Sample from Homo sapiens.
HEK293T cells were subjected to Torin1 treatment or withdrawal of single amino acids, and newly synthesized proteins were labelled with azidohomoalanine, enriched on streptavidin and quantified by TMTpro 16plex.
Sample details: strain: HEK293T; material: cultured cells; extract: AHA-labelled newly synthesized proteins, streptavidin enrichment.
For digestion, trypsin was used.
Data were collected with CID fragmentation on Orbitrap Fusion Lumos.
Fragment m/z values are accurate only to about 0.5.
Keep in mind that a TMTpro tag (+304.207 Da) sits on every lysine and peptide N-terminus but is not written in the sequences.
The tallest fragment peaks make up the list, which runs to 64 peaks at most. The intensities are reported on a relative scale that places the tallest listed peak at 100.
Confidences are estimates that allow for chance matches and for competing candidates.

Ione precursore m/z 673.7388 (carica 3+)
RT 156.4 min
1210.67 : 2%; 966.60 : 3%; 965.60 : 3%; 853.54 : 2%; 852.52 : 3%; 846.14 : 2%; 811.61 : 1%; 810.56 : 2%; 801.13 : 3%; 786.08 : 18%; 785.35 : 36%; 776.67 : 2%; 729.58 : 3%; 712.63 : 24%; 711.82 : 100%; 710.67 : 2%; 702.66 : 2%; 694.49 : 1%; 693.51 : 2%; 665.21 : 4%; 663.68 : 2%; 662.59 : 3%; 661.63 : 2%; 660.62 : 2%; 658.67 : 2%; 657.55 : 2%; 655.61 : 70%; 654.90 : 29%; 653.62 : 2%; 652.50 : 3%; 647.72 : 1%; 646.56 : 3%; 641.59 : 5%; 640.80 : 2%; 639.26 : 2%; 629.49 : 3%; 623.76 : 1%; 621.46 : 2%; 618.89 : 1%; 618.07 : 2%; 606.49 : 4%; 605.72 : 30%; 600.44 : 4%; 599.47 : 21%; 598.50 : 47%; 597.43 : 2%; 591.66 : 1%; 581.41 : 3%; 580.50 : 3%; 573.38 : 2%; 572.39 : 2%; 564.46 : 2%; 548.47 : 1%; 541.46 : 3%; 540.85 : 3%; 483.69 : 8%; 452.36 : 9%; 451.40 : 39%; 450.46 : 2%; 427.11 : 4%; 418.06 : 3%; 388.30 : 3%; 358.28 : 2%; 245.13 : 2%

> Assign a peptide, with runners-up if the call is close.
ALYSILDEVIFK 99%

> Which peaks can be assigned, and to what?
451.40 y1 | 452.36 y1 13C | 540.85 b7++ | 580.50 y2-H2O | 598.50 y2 | 599.47 y2 13C | 605.72 b8++ | 652.50 b3 | 654.90 b9++ | 693.51 y3-H2O | 711.82 b10++ or y3 | 785.35 b11++ | 810.56 y4 | 811.61 y4 13C | 852.52 b5 | 965.60 b6